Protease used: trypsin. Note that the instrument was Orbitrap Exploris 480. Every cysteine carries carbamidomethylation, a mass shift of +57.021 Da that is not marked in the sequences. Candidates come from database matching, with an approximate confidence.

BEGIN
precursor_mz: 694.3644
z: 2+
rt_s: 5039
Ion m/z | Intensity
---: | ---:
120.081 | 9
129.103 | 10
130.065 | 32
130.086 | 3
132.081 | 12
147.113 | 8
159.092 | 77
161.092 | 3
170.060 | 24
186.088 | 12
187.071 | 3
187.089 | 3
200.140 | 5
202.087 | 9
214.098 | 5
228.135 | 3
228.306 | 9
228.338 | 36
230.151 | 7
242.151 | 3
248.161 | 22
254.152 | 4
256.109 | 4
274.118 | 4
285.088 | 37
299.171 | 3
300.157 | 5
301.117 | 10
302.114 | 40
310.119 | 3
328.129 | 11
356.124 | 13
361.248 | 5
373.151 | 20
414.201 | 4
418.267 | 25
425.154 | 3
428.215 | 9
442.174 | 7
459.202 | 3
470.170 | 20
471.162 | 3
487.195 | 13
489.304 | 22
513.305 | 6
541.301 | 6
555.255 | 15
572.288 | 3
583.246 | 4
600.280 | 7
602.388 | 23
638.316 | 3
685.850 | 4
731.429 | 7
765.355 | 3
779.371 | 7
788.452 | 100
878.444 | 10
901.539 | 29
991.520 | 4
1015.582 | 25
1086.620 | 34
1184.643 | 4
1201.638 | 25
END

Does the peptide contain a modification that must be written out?
Modifications to report: none.

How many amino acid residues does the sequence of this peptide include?
It has 13 residues.

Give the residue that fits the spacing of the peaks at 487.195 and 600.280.
The separation is 113.085, consistent with leucine or isoleucine (L/I) at residue mass 113.084.

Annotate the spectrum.
mz,ion
147.113,y1 +K
248.161,y2 +T
361.248,y3 +I
418.267,y4 +G
489.304,y5 +A
602.388,y6 +L
731.429,y7 +E
788.452,y8 +G
901.539,y9 +I
1015.582,y10 +N
1086.620,y11 +A
1201.638,y12 +D
302.114,b2 +WD
373.151,b3 +A
487.195,b4 +N
600.280,b5 +I
129.103,y1-H2O
130.086,y1-NH3
230.151,y2-H2O
470.170,b4-NH3
583.246,b5-NH3
274.118,a2
459.202,a4
685.850,precursor-NH3²⁺
186.088,int AN
187.071,int DA
200.140,int NI-CO
228.135,int NI
242.151,int LAG
299.171,int ANI
300.157,int IGE
301.117,int DAN
414.201,int DANI
159.092,imm W
187.089,int AN isotope

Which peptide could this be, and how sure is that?
1. WDANIGELAGITK - very high, 99%

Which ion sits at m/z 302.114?
Peak m/z 302.114 -> b2: the first 2 residues (WD), charge 1+.

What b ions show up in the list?
b2, b3, b4 and b5.